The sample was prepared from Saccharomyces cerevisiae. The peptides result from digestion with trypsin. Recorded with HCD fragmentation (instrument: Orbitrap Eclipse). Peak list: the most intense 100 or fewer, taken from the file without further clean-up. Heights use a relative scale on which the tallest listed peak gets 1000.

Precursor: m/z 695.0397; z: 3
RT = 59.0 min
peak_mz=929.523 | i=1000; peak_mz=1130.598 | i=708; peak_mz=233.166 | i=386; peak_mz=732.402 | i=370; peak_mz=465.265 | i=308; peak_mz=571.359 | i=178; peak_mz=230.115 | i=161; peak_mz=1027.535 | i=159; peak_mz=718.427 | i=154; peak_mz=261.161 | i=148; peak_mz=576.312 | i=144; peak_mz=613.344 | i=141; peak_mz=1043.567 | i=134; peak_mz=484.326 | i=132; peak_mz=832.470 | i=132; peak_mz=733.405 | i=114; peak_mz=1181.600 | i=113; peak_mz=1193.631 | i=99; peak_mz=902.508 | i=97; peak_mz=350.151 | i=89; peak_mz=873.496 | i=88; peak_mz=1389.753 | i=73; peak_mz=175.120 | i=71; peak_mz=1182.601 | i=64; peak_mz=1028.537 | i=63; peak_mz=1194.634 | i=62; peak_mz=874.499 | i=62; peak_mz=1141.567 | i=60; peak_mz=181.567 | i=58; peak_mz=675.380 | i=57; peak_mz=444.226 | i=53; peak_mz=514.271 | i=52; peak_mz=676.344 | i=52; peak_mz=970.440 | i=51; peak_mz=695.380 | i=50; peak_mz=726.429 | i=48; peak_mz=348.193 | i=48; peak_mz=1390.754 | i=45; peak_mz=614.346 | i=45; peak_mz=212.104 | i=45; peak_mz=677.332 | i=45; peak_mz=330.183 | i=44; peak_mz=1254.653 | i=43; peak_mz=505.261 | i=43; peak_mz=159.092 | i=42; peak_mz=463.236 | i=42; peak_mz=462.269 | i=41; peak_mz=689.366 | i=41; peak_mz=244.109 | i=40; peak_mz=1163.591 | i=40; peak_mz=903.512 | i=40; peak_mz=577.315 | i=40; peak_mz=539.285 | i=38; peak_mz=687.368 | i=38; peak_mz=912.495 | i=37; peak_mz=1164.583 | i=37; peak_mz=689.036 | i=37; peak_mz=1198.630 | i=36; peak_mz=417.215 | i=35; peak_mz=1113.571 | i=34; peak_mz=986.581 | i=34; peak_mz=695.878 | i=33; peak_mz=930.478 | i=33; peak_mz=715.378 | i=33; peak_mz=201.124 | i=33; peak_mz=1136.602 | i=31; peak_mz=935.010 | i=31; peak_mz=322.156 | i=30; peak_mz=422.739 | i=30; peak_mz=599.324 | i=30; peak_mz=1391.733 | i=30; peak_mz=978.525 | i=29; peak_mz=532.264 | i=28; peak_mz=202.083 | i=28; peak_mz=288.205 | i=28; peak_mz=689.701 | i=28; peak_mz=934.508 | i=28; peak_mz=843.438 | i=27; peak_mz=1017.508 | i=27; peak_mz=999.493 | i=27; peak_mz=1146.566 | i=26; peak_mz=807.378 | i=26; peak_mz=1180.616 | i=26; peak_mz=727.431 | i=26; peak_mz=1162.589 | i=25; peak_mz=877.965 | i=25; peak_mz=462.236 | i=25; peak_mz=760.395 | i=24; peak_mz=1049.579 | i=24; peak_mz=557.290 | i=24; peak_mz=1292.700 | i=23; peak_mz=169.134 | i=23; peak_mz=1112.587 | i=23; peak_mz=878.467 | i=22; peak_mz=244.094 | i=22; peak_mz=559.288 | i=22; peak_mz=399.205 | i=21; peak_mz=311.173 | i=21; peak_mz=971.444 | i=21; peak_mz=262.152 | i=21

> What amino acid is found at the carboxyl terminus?
That is arginine (R).

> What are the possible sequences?
QSILDHPVGSFK(ac)GVNSLSR
Assignment confidence: 99%
Also possible: none

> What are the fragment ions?
175.120 -> y1, 262.152 -> y2, 462.269 -> y4, 576.312 -> y5, 675.380 -> y6, 732.402 -> y7, 902.508 -> y8, 1049.579 -> y9, 1136.602 -> y10, 1193.631 -> y11, 1292.700 -> y12, 1389.753 -> y13, 877.965 -> y16 2+, 934.508 -> y17 2+, 557.290 -> b5, 1181.600 -> b11, 559.288 -> y5-NH3, 715.378 -> y7-NH3, 311.173 -> b3-H2O, 539.285 -> b5-H2O, 677.332 -> b6-NH3, 930.478 -> b9-NH3, 1017.508 -> b10-NH3, 1163.591 -> b11-H2O, 689.036 -> parent-H2O 3+, 462.236 -> int(GSFK(ac)), 577.315 -> y5 isotope, 689.366 -> parent-H2O 3+ isotope, 689.701 -> parent-H2O 3+ 2nd isotope, 733.405 -> y7 isotope, 878.467 -> y16 2+ isotope, 903.512 -> y8 isotope, 935.010 -> y17 2+ isotope, 1182.601 -> b11 isotope, 1194.634 -> y11 isotope, 1390.754 -> y13 isotope
Another precursor seems to contribute: SADQLFIPNNIR/2 at m/z 694.37, with 288.205 -> y2, 613.344 -> y5, 726.429 -> y6, 873.496 -> y7, 986.581 -> y8